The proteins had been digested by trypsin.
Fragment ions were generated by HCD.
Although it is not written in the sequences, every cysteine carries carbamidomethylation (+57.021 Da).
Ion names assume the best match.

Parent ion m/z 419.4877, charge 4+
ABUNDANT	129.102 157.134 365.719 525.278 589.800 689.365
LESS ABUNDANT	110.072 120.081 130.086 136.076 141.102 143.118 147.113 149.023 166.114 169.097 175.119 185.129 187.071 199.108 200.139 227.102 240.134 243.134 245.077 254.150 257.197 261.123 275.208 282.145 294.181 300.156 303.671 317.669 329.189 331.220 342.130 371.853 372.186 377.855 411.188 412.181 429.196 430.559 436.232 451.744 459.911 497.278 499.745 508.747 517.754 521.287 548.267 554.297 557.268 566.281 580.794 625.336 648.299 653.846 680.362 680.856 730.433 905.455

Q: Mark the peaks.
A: y1 (175.119) | y2 (331.220) | y2^2 (166.114) | y6 (730.433) | y6^2 (365.719) | y8^2 (451.744) | y9^2 (525.278) | y10^2 (589.800) | y11^2 (653.846) | y11^3 (436.232) | y12^2 (689.365) | y12^3 (459.911) | y14^3 (521.287) | b2 (185.129) | y10-H2O^2 (580.794) | y12-H2O^2 (680.362) | y12-NH3^2 (680.856) | a2 (157.134) | int(AK) (200.139) | int(GDKA) (372.186) | imm F (120.081)

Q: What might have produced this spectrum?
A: LAIAKEFGDKAAERR
Confidence: very strong
Also possible: none in contention